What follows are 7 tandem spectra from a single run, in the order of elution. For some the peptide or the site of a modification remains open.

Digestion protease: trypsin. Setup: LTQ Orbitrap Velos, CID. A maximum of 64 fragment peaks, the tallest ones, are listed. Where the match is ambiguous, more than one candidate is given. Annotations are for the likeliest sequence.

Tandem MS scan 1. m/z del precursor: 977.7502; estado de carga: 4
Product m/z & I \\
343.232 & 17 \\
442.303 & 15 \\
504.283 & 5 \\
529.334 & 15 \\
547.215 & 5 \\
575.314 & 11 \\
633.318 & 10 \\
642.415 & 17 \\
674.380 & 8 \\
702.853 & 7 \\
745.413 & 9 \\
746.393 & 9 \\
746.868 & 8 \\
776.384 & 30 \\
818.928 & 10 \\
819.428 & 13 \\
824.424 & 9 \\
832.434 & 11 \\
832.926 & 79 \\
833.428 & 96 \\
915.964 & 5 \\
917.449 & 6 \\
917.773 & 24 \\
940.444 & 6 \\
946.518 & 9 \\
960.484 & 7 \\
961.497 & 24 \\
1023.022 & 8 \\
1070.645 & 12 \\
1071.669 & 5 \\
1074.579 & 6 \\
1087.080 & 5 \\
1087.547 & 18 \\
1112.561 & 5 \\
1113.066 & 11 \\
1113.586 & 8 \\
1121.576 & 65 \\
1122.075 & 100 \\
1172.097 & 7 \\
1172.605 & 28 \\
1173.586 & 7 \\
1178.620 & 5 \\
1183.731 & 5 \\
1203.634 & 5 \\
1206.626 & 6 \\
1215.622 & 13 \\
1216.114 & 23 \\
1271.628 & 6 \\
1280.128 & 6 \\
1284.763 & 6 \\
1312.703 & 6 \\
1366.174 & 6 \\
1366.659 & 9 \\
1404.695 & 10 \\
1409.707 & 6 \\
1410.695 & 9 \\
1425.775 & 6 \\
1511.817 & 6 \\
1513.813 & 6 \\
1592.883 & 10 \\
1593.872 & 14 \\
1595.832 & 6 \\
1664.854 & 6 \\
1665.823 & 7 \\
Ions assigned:
- y6, 633.318
- y7 +L, 746.393
- y8 +S, 833.428
- y9 +I, 946.518
- y13, 1404.695
- y13++, 702.853
- y21++, 1121.576
- y23++ +GL, 1206.626
- b15++, 776.384
- b16 +L, 1664.854
- b16++, 832.926
- y21-H2O++, 1112.561
- y21-NH3++, 1113.066
- b16-NH3++, 824.424
- y21++ iso1, 1122.075
Matches:
  AIEN[Deamidated]VEGPIRDAVEGLPAEDQALIDETLISLDGSLNK with an M+2 precursor, uncertain

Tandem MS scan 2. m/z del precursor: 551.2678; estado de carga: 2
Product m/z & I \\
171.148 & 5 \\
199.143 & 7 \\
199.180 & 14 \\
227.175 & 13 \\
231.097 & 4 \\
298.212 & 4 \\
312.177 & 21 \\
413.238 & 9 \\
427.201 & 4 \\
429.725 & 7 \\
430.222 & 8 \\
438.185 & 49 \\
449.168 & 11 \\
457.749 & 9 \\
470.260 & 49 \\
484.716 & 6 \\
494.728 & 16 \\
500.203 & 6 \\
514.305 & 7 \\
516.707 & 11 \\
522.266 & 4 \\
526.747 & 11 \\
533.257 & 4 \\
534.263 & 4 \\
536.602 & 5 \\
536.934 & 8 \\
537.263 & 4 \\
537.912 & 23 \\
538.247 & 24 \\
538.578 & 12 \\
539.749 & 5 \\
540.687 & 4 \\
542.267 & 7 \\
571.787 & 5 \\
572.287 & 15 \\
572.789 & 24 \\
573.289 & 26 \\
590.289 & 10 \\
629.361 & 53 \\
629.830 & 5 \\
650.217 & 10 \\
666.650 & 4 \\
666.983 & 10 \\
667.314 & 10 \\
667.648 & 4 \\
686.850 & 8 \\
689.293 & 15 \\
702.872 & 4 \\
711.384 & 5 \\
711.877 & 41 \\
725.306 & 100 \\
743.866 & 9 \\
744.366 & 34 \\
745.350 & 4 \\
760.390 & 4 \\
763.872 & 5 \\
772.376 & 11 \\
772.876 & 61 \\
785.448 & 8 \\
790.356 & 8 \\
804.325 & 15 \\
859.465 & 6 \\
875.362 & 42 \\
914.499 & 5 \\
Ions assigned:
- y2 +HR, 312.177
- y3 +N[Deamidated], 427.201
- y5 +FD, 689.293
- y6 +D, 804.325
- y7 +A, 875.362
- y7++, 438.185
- y8++ +L, 494.728
- b2 +LL, 227.175
- b3 +A, 298.212
- b4 +D, 413.238
- b7 +FDN[Deamidated], 790.356
- a2, 199.180
- precursor-H2O++, 542.267
- int. ADFD, 449.168
Matches:
  LLADFDN[Deamidated]HR, secure
PTMs: deamidation on N7

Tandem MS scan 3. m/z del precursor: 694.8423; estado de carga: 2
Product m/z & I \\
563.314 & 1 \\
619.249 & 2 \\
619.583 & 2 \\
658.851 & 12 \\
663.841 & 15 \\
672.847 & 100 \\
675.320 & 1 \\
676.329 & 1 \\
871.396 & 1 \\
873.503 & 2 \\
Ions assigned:
- y7, 871.396
Matches:
  SGGLTVTTAEM[Oxidation]FR with an M+3 precursor, uncertain

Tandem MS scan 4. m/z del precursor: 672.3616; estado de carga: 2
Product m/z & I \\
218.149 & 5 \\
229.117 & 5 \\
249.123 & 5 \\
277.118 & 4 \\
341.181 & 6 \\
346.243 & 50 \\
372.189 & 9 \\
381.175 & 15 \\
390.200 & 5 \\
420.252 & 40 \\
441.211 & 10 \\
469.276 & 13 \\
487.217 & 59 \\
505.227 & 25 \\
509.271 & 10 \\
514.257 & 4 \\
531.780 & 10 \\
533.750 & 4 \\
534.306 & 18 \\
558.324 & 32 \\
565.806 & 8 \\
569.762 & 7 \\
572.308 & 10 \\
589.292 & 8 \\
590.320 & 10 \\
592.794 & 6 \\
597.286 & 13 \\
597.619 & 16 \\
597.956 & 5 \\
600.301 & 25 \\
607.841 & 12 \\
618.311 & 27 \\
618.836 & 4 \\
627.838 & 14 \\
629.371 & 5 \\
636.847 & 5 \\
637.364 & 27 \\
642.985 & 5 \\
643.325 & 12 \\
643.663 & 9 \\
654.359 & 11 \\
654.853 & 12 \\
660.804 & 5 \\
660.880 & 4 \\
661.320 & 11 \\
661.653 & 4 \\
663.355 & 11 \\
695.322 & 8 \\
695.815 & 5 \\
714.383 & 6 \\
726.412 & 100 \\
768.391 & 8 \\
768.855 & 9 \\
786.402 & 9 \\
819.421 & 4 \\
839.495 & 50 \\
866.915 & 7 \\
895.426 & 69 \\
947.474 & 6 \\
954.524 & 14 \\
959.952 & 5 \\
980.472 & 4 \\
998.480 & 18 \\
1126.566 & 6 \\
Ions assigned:
- y2 +KA, 218.149
- y3 +K, 346.243
- y5 +PD, 558.324
- y7 +PA, 726.412
- y8 +L, 839.495
- y8++, 420.252
- y9 +N[Deamidated], 954.524
- y10++ +L, 534.306
- y11++ +F, 607.841
- b2 +EF, 277.118
- b3 +L, 390.200
- b4 +N[Deamidated], 505.227
- b5 +L, 618.311
- b7 +PA, 786.402
- b9 +PD, 998.480
- b10 +K, 1126.566
- b11++ +K, 627.838
- b3-H2O, 372.189
- b4-H2O, 487.217
- b5-H2O, 600.301
- b7-H2O, 768.391
- b9-H2O, 980.472
- b11-H2O++, 618.836
- a2, 249.123
- a5, 590.320
- precursor-H2O++, 663.355
- int. LN[Deamidated], 229.117
- int. PDK, 341.181
- int. PAPD, 381.175
- int. PDKK, 469.276
- int. PAPDK, 509.271
- int. PAPDKK, 637.364
Matches:
  EFLN[Deamidated]LPAPDKKA, secure
PTMs: deamidation on N4

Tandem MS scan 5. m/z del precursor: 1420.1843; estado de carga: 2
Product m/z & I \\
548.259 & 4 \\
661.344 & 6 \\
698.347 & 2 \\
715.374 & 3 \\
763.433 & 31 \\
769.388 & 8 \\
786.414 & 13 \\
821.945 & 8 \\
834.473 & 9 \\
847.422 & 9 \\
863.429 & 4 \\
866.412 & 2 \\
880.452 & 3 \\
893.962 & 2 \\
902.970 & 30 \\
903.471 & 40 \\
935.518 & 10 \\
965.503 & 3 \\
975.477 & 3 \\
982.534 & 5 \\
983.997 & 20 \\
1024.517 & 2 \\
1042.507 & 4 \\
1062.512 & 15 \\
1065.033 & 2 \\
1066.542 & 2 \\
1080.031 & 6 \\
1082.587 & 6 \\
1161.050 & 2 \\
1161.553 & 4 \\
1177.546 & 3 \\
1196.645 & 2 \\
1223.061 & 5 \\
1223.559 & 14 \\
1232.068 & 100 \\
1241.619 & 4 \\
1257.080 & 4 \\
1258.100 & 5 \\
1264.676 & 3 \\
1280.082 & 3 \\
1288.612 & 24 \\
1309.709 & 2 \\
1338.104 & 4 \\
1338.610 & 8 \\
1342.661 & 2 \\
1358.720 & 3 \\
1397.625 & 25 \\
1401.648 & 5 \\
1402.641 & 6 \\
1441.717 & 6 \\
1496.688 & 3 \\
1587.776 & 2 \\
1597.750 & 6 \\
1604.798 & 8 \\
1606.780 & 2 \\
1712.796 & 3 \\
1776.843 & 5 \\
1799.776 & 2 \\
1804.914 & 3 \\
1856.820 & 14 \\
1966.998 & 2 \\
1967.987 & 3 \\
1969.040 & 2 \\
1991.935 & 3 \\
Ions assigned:
- y4, 548.259
- y5 +L, 661.344
- y6 +W, 847.422
- y7 +Q, 975.477
- y8 +S, 1062.512
- y9 +D, 1177.546
- y11 +YG, 1397.625
- y12 +V, 1496.688
- y13 +T, 1597.750
- y16 +GSD, 1856.820
- y22++, 1232.068
- y23++ +L, 1288.612
- b6, 715.374
- b7 +A, 786.414
- b9 +PV, 982.534
- b12 +GSD, 1241.619
- b13 +T, 1342.661
- b14 +V, 1441.717
- b15 +Y, 1604.798
- b17 +GD, 1776.843
- b19 +SQ, 1991.935
- y22-H2O++, 1223.061
- y22-NH3++, 1223.559
- b6-NH3, 698.347
- b7-NH3, 769.388
- b9-NH3, 965.503
- b15-NH3, 1587.776
Matches:
  VYLPQNAPVGSDTVYGDSQWLQMNR with an M+1 precursor, probable
PTMs: none

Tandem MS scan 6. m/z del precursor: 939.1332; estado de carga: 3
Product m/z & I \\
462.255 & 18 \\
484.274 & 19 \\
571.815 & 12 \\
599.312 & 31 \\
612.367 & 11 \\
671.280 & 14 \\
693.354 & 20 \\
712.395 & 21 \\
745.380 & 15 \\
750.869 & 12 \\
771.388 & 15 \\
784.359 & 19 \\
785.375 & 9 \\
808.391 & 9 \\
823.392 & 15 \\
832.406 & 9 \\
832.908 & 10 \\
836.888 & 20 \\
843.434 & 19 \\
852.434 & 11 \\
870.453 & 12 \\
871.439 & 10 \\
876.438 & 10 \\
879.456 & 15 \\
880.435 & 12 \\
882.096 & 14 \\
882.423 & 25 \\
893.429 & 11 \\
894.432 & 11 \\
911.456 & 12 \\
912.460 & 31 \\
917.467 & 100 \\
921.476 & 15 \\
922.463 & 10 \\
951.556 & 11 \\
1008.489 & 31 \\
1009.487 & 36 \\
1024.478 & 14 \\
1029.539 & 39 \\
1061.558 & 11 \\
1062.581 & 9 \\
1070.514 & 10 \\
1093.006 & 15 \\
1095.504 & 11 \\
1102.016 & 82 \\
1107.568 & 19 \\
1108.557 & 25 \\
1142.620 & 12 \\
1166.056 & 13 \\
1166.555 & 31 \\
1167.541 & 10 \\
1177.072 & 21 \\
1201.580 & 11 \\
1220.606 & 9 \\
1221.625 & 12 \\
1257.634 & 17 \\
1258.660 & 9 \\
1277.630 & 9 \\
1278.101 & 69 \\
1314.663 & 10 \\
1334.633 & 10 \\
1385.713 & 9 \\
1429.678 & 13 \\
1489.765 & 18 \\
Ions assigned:
- y4, 462.255
- y5 +H, 599.312
- y6 +L, 712.395
- y7 +M, 843.434
- y9 +VS, 1029.539
- y10 +L, 1142.620
- y10++, 571.815
- y11 +D, 1257.634
- y13 +GA, 1385.713
- y13++, 693.354
- y14++ +D, 750.869
- y15++ +D, 808.391
- y20++, 1102.016
- y21++ +K, 1166.056
- y22++ +A, 1201.580
- y24+++ +LE, 882.096
- b5, 484.274
- b6 +K, 612.367
- b9 +PQ[Deamidated]I, 951.556
- b12 +TM[Oxidation]D, 1314.663
- b13 +D, 1429.678
- b16++ +GAD, 836.888
- b17++ +L, 893.429
- b21++, 1108.557
- b22++ +H, 1177.072
- b23++ +S, 1220.606
- b24++ +D, 1278.101
- b25++ +L, 1334.633
- y8-H2O, 912.460
- y20-H2O++, 1093.006
- precursor-CH4SO+++, 917.467
- y24+++ iso1, 882.423
- y21++ iso1, 1166.555
Matches:
  AVLEAKPQ[Deamidated]ITM[Oxidation]DDGADLVSMLHSDLK with an M+1 precursor, probable
PTMs: deamidation on Q8 and oxidation on M11

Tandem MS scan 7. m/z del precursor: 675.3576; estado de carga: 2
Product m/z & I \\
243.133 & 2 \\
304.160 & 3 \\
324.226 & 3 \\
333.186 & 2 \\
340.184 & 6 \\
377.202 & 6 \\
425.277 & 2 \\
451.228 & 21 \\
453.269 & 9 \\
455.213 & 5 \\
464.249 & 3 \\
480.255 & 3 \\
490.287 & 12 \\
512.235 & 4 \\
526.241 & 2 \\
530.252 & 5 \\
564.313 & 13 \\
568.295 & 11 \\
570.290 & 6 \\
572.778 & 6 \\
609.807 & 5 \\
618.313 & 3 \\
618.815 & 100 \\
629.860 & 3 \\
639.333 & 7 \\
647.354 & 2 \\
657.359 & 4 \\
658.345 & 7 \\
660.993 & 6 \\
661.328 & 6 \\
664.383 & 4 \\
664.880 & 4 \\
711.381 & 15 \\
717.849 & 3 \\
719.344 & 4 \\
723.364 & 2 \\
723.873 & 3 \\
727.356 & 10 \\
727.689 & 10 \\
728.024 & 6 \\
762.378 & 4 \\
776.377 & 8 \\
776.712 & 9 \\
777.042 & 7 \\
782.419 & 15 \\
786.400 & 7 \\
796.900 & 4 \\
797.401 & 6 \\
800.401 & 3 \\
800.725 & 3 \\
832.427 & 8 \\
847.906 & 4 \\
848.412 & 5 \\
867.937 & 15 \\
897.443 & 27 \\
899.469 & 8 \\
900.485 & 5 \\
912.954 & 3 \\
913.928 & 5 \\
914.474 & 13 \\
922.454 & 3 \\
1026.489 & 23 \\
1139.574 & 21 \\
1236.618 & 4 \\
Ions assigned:
- y2 +Q[Deamidated]R, 304.160
- y3 +F, 451.228
- y4 +I, 564.313
- y5 +F, 711.381
- y6 +A, 782.419
- y7 +D, 897.443
- y8 +E, 1026.489
- y9 +L, 1139.574
- y9++, 570.290
- y10 +P, 1236.618
- y10++, 618.815
- b3 +LPL, 324.226
- b4 +E, 453.269
- b5 +D, 568.295
- b6 +A, 639.333
- b7 +F, 786.400
- y10-H2O++, 609.807
- a4, 425.277
- int. LE, 243.133
- int. PLE, 340.184
- int. PLED, 455.213
Matches:
  LPLEDAFIFQ[Deamidated]R, secure
PTMs: deamidation on Q10